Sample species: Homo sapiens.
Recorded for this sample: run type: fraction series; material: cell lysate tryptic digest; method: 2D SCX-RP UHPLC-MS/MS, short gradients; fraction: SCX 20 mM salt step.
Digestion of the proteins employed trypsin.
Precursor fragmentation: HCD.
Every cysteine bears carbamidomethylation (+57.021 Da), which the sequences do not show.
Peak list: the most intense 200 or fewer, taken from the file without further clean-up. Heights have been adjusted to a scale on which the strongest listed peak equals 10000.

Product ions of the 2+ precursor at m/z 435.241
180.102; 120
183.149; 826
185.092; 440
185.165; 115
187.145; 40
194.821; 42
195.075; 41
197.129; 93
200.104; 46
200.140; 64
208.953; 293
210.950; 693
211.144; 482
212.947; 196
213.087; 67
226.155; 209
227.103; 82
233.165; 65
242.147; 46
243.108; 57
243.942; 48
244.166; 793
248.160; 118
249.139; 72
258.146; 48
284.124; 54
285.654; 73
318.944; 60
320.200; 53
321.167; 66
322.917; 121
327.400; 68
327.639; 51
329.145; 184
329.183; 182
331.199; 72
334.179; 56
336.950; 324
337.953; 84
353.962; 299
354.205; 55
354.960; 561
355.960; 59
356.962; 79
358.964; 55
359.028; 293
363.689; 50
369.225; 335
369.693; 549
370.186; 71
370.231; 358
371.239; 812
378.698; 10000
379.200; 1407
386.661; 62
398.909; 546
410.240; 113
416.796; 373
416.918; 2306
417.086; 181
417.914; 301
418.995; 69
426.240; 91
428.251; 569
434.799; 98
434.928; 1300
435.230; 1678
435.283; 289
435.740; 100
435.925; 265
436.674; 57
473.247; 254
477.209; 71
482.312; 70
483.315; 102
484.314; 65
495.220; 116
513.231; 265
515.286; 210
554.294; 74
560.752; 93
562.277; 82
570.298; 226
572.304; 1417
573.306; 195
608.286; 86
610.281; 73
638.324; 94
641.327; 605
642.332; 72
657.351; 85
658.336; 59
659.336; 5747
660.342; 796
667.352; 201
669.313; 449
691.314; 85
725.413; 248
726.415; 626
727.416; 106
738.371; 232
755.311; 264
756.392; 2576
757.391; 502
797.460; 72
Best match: LPSGSPSPK
Confidence: 99%
Close rivals: none in contention
Modifications: none
Intensity explained: 62%
Backbone bonds with an ion: 7 of 8
Protein match: Ubiquitin carboxyl-terminal hydrolase 36 (USP36, Q9P275)
Position in protein: 509-517
Protein's organism: Homo sapiens
Fragment assignments: 378.698 y_8^2, 659.336 y_7, 756.392 y_8, 572.304 y_6, 379.200 y_8^2 isotope, 183.149 a_2, 660.342 y_7 isotope, 244.166 y_2, 641.327 y_7-H2O, 428.251 y_4, 369.693 y_8-H2O^2, 757.391 y_8 isotope, 211.144 b_2, 185.092 internal-PS, 513.231 internal-PSGSPS, 515.286 y_5, 226.155 y_2-H2O, 573.306 y_6 isotope, 329.145 internal-PSGS, 410.240 y_4-H2O, 426.240 precursor-H2O^2, 554.294 y_6-H2O, 642.332 y_7-H2O isotope, 249.139 y_5-H2O^2, 331.199 y_3, 370.186 y_8-NH3^2, 321.167 y_7-H2O^2, 258.146 y_5^2